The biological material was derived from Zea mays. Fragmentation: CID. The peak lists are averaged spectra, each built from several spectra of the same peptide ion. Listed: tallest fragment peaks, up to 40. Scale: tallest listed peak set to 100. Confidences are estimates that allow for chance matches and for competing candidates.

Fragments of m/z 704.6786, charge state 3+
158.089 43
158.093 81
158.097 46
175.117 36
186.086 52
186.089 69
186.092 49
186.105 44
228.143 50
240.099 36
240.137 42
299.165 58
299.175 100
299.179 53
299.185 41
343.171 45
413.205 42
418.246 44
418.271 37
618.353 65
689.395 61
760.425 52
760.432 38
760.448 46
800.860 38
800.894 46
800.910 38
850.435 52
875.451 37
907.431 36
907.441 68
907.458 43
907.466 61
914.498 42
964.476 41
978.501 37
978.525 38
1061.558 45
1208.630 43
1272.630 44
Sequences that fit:
1. NAINVEQAFM[+15.9949]AM[+15.9949]AASIKDR [near certain, 99%]
Mods: oxidation on M10 and oxidation on M12
Calculated monoisotopic mass: 2111.0140 Da
Matched intensity: 43%
Bond coverage: 12 of 18
Order not fixed by the main ion series: N1-A2, E6-A8, F9-M10, S15-I16, K17-D18
Marked peaks:
299.18 → b3
158.09 → a2
618.35 → y5
689.40 → y6
907.47 → y8
186.09 → b2
850.44 → y15++
418.25 → y3
1272.63 → y11
413.21 → b4
914.50 → y9-CH4SO
760.43 → y7
800.86 → y14++
978.50 → y9
175.12 → y1
907.43 → y16++